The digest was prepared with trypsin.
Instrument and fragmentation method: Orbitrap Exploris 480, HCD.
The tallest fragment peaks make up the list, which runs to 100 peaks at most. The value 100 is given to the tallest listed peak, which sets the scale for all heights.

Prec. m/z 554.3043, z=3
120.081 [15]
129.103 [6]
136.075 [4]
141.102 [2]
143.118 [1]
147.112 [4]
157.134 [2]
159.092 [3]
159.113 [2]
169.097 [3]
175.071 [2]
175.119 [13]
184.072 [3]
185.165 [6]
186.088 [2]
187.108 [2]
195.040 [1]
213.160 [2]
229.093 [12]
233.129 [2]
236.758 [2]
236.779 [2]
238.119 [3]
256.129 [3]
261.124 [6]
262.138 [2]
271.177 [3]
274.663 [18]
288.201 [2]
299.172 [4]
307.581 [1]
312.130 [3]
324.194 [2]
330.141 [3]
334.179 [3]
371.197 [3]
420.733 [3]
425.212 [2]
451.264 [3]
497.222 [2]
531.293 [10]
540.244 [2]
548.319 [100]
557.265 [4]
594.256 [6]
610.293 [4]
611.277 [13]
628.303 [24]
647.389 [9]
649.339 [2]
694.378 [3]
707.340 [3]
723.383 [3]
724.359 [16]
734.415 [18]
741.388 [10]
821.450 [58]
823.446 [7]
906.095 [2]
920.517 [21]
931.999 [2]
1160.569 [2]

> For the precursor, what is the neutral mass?
Result 1659.891 Da; calc: (m/z − 1.00728) × 3.

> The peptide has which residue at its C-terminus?
Arginine [R].

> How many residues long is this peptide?
Its length is 15 residues.

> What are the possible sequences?
NNTLNALVSSVPYIR - 0.99

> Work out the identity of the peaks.
175.12 y1 | 288.20 y2 | 451.26 y3 | 548.32 y4 | 274.66 y4++ | 647.39 y5 | 324.19 y5++ | 734.42 y6 | 821.45 y7 | 920.52 y8 | 229.09 b2 | 330.14 b3 | 557.27 b5 | 628.30 b6 | 741.39 b7 | 271.18 y2-NH3 | 531.29 y4-NH3 | 312.13 b3-H2O | 425.21 b4-H2O | 540.24 b5-NH3 | 610.29 b6-H2O | 611.28 b6-NH3 | 723.38 b7-H2O | 724.36 b7-NH3 | 159.11 int VS-CO | 169.10 int VS-H2O | 175.07 int SS | 185.17 int LV-CO | 186.09 int NA | 187.11 int VS | 213.16 int LV | 233.13 int PY-CO | 261.12 int PY | 299.17 int LNA | 136.08 immonium Y

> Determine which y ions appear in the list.
y1, y2, y3, y4, y5, y6, y7 and y8.

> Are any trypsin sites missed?
Missed cleavages: none.